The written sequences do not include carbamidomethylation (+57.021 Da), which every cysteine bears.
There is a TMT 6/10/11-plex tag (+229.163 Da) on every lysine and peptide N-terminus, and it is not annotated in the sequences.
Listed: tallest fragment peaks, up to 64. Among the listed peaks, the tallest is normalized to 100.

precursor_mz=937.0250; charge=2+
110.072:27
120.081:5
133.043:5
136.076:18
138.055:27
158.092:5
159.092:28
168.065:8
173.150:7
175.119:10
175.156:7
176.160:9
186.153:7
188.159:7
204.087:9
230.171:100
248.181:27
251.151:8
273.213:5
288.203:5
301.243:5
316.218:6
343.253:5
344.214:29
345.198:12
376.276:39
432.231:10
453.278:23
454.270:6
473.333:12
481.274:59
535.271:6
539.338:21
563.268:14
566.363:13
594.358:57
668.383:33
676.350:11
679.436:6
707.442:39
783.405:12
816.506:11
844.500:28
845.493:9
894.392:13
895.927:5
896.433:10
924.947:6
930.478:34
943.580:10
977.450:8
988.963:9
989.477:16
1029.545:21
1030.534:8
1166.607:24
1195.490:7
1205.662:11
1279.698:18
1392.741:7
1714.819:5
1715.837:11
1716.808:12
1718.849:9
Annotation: 376.276 (y1), 539.338 (y2), 668.383 (y3), 783.405 (y4), 930.478 (y5), 1029.545 (y6), 1166.607 (y7), 1279.698 (y8), 344.214 (b1), 481.274 (b2), 594.358 (b3), 707.442 (b4), 844.500 (b5), 1205.662 (b8), 316.218 (a1), 453.278 (a2), 566.363 (a3), 816.506 (a5), 251.151 (internal HL), 110.072 (immonium H), 120.081 (immonium F), 136.076 (immonium Y), 230.171 (intact tag)
Interpretation: NHLLHVFDEYK (near certain)
Modifications: only the fixed ones | Precursor mass error: +2.9 ppm | Intensity explained: 62% | Cleavages seen: 10 of 10 | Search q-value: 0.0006 | Taxon: Homo sapiens | Order not shown by the fragments: none

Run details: The sample is from Homo sapiens. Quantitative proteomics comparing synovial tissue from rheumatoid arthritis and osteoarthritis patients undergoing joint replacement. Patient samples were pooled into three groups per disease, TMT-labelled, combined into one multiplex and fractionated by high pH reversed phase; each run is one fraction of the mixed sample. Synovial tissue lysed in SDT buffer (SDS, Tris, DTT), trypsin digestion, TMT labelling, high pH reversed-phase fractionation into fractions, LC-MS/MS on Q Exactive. Recorded for this sample: run type: fraction series; material: synovial tissue; mixed groups: rheumatoid arthritis pools and osteoarthritis pools; extract: high pH reversed-phase peptide fraction. Cleaved with trypsin. Data were collected with HCD fragmentation on Q Exactive.